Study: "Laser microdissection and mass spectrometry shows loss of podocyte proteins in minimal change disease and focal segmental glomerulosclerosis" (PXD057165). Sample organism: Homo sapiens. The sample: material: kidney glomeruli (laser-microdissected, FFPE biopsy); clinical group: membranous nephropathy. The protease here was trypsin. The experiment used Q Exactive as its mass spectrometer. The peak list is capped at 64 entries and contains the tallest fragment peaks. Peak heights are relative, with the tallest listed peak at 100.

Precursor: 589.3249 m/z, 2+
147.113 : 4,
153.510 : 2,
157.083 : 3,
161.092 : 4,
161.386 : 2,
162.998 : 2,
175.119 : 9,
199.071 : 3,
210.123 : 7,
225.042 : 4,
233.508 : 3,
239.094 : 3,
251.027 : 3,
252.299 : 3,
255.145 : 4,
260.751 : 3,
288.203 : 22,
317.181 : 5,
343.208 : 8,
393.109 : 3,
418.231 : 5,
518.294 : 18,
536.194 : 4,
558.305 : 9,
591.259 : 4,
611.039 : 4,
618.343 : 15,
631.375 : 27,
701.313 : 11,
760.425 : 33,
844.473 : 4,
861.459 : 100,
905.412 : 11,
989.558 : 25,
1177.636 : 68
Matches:
#1 TSKTEITELR (99%)
Modifications: none
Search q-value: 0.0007
Taxon: Homo sapiens
Peak assignments: y1 175.119, y2 288.203, y4 518.294, y5 631.375, y6 760.425, y7 861.459, y8 989.558, b3 317.181, b4 418.231, a2 161.092, precursor 1177.636